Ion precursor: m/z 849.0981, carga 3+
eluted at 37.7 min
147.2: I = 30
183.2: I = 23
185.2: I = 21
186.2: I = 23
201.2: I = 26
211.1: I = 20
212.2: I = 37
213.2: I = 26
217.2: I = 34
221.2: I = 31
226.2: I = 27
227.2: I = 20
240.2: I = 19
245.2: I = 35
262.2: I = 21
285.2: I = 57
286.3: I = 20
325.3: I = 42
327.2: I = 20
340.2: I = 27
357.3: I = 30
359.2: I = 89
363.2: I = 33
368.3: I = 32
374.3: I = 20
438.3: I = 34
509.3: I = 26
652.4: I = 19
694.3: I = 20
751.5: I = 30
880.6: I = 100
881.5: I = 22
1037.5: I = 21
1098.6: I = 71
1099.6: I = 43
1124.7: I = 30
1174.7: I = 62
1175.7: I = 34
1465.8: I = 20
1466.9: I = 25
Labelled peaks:
ion	m/z
b2+	212.2
b4+	340.2
y6++	368.3
y4+	509.3
y10+	1174.7
y10+ M+1	1175.7
y13+	1465.8
Best hit: NPGAVEAIAEQPGHPDNILIGYNR
Assignment confidence: 90%
Could also be: nothing close
Modifications: none
Molecular formula: C111H173N33O36
Theoretical neutral mass: 2544.2721 Da
Precursor mass error: +0.1 ppm
Share of listed intensity explained: 18%
Backbone bonds with an ion: 6 of 23
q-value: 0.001
Measured neutral mass: 2544.272 Da
Stretches of unproven order: N1-P2, G3-A4, V5-Q11, P12-H14, P15-I18, G21-R24

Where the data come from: The sample derives from Apis mellifera. Conditions of this sample: material: hemocytes; extract: cell-surface tryptic shaving peptides. Peptides were generated by digestion with trypsin. Mass spectrometer: Orbitrap Exploris 240. Fragmentation method: HCD. Fragments were measured at unit resolution, so match them within 0.5 m/z.